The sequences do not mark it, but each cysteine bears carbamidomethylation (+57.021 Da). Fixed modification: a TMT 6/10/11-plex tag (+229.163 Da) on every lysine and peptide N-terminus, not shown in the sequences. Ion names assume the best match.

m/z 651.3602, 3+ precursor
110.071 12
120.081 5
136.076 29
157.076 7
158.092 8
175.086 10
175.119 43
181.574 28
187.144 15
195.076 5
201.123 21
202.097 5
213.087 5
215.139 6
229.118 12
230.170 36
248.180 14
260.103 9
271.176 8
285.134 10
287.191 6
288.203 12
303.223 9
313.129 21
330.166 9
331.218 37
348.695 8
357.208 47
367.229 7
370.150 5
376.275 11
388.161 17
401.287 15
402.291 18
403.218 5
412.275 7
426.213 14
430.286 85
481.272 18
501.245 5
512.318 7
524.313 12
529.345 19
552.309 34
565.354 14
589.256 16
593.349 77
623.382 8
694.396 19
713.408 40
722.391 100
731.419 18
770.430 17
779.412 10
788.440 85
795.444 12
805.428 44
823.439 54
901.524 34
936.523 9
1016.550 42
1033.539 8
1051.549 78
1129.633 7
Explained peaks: {"y1 +R": 175.12, "y2 +L": 288.20, "y3 +L": 401.29, "y4 +Q": 529.35, "y5 +W[Oxidation]": 731.42, "y6 +G": 788.44, "y7 +I": 901.52, "y8 +D": 1016.55, "y9 +L": 1129.63, "b1 +T": 331.22, "b2 +V": 430.29, "b3 +Y": 593.35, "b4 +E": 722.39, "b5 +T": 823.44, "b6 +L": 936.52, "b7 +D": 1051.55, "y1-NH3": 158.09, "y2-NH3": 271.18, "y4-NH3": 512.32, "b2-H2O": 412.28, "b5-H2O": 805.43, "b7-H2O": 1033.54, "a1": 303.22, "a2": 402.29, "a3": 565.35, "a4": 694.40, "a5": 795.44, "internal TL-CO": 187.14, "internal LD-CO": 201.12, "internal TL": 215.14, "internal LD": 229.12, "internal GW[Oxidation]": 260.10, "internal TLD": 330.17, "internal GW[Oxidation]Q": 388.16, "internal IGW[Oxidation]Q": 501.25, "imm. Y": 136.08, "whole tag": 230.17}
Candidate sequences: {"TVYETLDIGW[Oxidation]QLLR": "probable"}
Modifications: oxidation on W10; Formula: C87[13C]4H143N20[15N]O26; Calculated monoisotopic mass: 1951.0618 Da; Bonds covered: 13 of 13; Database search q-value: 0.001; Source protein: V-type proton ATPase subunit B, brain isoform (Atp6v1b2, P62814); Organism: Mus musculus; Order not fixed by the main ion series: none

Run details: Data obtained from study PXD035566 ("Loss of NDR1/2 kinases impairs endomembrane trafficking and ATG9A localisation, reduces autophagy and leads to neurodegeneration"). Source species: Mus musculus. Conditions of this sample: strain: C57BL/6J background; material: hippocampus; time: postnatal day 20; extract: total proteome (phospho-enrichment flow-through), high-pH reversed-phase fraction; tmt mix: 5 control and 5 Ndr1/2 double knockout hippocampi; fraction: high-pH fraction 4. Digested with trypsin. The fragmentation method was HCD, and the measurements were made on Orbitrap Eclipse.